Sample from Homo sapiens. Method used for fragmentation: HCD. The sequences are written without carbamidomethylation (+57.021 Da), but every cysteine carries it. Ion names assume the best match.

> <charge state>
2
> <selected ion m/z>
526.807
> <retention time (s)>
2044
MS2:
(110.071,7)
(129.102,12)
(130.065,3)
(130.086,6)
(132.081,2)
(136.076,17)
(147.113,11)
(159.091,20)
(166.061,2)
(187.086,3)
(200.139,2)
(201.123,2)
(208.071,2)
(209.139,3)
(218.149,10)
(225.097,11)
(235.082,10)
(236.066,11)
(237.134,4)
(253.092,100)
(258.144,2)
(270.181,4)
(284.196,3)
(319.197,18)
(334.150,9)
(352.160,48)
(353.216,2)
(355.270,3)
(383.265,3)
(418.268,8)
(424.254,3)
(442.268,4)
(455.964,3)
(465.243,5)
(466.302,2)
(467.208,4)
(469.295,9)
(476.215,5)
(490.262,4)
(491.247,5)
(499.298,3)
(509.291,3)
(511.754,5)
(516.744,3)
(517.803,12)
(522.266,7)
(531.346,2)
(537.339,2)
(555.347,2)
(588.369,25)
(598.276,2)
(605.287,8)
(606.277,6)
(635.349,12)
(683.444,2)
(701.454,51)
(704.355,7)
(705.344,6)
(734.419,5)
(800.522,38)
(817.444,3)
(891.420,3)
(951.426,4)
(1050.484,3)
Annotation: 147.113: y1 +K, 218.149: y2 +A, 319.197: y3 +T, 418.268: y4 +V, 531.346: y5 +I, 588.369: y6 +G, 701.454: y7 +I, 800.522: y8 +V, 469.295: y9++ +H, 253.092: b2 +DH, 352.160: b3 +V, 465.243: b4 +I, 522.266: b5 +G, 635.349: b6 +I, 734.419: b7 +V, 129.102: y1-H2O, 130.086: y1-NH3, 200.139: y2-H2O, 201.123: y2-NH3, 683.444: y7-H2O, 235.082: b2-H2O, 334.150: b3-H2O, 225.097: a2, 517.803: parent-H2O++, 209.139: internal HV-CO, 237.134: internal HV, 270.181: internal VIG, 284.196: internal IGI, 383.265: internal VIGI, 110.071: immonium H
Top candidate: DHVIGIVTAK
Estimated confidence: 99%
Other possibilities: none
Elemental formula: C47H81N13O14
Matched intensity: 74%
Bond coverage: 9 of 9
Observed mass: 1051.599 Da
Order not fixed by the main ion series: none